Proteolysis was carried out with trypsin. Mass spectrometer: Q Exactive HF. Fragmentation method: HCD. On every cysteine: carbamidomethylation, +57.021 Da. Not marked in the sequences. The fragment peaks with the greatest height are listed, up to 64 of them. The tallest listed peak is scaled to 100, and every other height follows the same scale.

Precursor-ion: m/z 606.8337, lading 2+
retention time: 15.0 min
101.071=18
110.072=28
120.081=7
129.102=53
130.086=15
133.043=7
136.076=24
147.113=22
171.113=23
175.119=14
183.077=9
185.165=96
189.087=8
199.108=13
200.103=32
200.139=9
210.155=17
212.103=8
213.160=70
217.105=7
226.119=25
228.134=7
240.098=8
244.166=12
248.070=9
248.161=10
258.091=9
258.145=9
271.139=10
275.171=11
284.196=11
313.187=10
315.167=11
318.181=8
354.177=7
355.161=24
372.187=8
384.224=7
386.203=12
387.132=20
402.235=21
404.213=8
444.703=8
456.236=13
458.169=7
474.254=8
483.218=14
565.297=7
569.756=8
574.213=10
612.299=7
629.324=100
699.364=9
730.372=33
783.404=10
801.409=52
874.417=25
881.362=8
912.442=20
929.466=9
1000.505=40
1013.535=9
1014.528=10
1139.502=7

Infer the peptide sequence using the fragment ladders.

Given a precursor m/z of 606.8337 and a charge of 2+, the neutral mass equals 1211.653 Da.

The y ladder begins at 19.018 (water plus a proton) and is read from the C-terminus:
y1 147.113: +128.095 = K
y2 275.171: +128.058 = Q
y3 404.213: +129.042 = E
y5 629.324: +225.111 = possibly P + Q (order not shown)
y6 730.372: +101.048 = T
y7 801.409: +71.037 = A
y8 929.466: +128.057 = Q
y9 1000.505: +71.039 = A
Whole peptide (MH+) minus the last y ion: 212.16 = possibly L/I + V (order not shown)

Series: b; read from: N-terminus; start: a proton (1.007):
b2 213.160: +212.153 = possibly L/I + V (order not shown)
b3 284.196: +71.036 = A

Result: {212.153}AQAT{225.111}EQK, incomplete where a mass is shown.

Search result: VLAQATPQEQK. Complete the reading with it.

VL weighs 212.152, for the gap of 212.153.
PQ weighs 225.111, for the gap of 225.111.
The peptide's calculated mass is 1211.651 Da.

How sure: very strong, 99%
Explained peaks: y5+ at 629.324; a2+ at 185.165; b2+ at 213.160; y1-H2O+ at 129.102; y7+ at 801.409; y9+ at 1000.505; y6+ at 730.372; AQ internal at 200.103; PQ internal at 226.119; PQE internal at 355.161; TP-CO internal at 171.113; y1+ at 147.113; y8-NH3+ at 912.442; immonium Q at 101.071; y1-NH3+ at 130.086; PQEQ internal at 483.218; y8-H2O++ at 456.236; TP internal at 199.108; y3-H2O+ at 386.203; y5++ at 315.167; y2+ at 275.171; b3+ at 284.196; AQA internal at 271.139; LAQ internal at 313.187; y7-H2O+ at 783.404; y8+ at 929.466; y2-NH3+ at 258.145; AQAT internal at 372.187; y3+ at 404.213; LAQA internal at 384.224; y5-NH3+ at 612.299